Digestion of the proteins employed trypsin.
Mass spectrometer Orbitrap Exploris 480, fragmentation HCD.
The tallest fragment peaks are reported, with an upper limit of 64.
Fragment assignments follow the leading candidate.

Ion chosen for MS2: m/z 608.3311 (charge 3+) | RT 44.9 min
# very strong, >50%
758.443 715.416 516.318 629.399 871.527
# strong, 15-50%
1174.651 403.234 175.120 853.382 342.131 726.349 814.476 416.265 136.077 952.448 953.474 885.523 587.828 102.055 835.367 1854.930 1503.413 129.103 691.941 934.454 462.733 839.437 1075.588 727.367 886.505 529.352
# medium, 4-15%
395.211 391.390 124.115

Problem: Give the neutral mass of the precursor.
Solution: From (m/z − 1.00728) × 3 we get 1821.971 Da.

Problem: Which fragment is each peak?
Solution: 175.120: y1, 403.234: y3, 516.318: y4, 629.399: y5, 758.443: y6, 871.527: y7, 853.382: b7, 952.448: b8, 835.367: b7-H2O, 102.055: a1, 136.077: immonium Y

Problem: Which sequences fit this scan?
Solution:
1) EGM(+15.99)KLDYVIEILLDR (prob. 99%)
Likely co-fragmented peptide: ATGNPGDILVAVGELGLAR (3+), giving 416.265: y4, 715.416: y7, 726.349: b8, 814.476: y8, 885.523: y9